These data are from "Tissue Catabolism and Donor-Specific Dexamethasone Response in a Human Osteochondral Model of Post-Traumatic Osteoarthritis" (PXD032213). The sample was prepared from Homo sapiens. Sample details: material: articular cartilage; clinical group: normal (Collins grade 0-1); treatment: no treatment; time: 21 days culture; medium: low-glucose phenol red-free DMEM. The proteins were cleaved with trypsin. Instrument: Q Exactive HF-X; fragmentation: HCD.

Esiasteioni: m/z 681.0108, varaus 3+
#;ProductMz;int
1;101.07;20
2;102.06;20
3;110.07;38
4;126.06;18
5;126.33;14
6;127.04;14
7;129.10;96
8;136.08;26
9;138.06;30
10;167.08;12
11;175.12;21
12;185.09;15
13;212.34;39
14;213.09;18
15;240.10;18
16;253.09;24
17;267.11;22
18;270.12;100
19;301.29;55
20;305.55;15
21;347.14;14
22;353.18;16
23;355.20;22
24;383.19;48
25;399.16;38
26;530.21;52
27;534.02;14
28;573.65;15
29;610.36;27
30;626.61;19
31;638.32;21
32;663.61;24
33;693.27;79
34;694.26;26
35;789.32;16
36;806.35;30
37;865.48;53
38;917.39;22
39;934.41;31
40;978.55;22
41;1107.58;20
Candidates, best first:
1. KVPDGLPSALEQLYMEHN (0.99)
Calculated mass: 2039.9986 Da
Explained intensity: 58%
Neutral mass: 2040.011 Da
Residues whose order the peaks leave open: K1-L6, P7-A9, L10-E11, H17-N18
Annotation: y(2) 270.12 | y(3) 399.16 | y(4) 530.21 | y(5) 693.27 | y(5)++ 347.14 | y(6) 806.35 | y(7) 934.41 | b(6) 610.36 | b(9) 865.48 | y(2)-NH3 253.09 | y(6)-NH3 789.32 | y(7)-NH3 917.39 | int. PS-H2O 167.08 | int. PS 185.09 | int. PD 213.09 | int. EH 267.11 | int. PDGL 383.19 | Q immonium 101.07 | E immonium 102.06 | H immonium 110.07 | Y immonium 136.08